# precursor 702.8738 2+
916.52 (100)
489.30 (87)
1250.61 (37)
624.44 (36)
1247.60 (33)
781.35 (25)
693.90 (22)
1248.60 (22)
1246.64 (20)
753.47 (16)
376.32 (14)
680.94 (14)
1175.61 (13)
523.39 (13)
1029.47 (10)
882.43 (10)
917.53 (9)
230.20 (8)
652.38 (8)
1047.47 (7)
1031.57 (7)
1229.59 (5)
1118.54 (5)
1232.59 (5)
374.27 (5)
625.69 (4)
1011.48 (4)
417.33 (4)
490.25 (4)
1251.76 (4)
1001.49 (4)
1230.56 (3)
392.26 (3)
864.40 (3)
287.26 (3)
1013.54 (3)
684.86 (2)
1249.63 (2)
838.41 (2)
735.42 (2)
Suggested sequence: [TMT6plex]-GSDYETFK[TMT6plex]
How sure: high
Modifications: a TMT 6/10/11-plex tag on the N-terminus and a TMT 6/10/11-plex tag on K8; Formula: C58[13C]8H99N11[15N]2O20; Calculated mass: 1403.7338 Da; Precursor mass error: -0.6 ppm; Explained intensity: 67%; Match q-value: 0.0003; From protein: All-trans-retinol 13,14-reductase (RETSAT, Q6NUM9); Organism: Homo sapiens
Fragment matches: 376.32 = y_1+; 523.39 = y_2+; 624.44 = y_3+; 753.47 = y_4+; 916.52 = y_5+; 1031.57 = y_6+; 1118.54 = y_7+; 287.26 = b_1+; 374.27 = b_2+; 489.30 = b_3+; 652.38 = b_4+; 781.35 = b_5+; 882.43 = b_6+; 1029.47 = b_7+; 735.42 = y_4-H2O+; 1013.54 = y_6-H2O+; 864.40 = b_6-H2O+; 1011.48 = b_7-H2O+; 1001.49 = a_7+; 693.90 = precursor-H2O++; 490.25 = b_3+ isotope; 917.53 = y_5+ isotope

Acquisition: In terms of species, the sample is from Homo sapiens. Sample details: fraction: 17. Digestion: trypsin. Instrument: Orbitrap Fusion Lumos (fragmentation by CID). Low-resolution MS/MS; allow 0.5 m/z on fragment masses.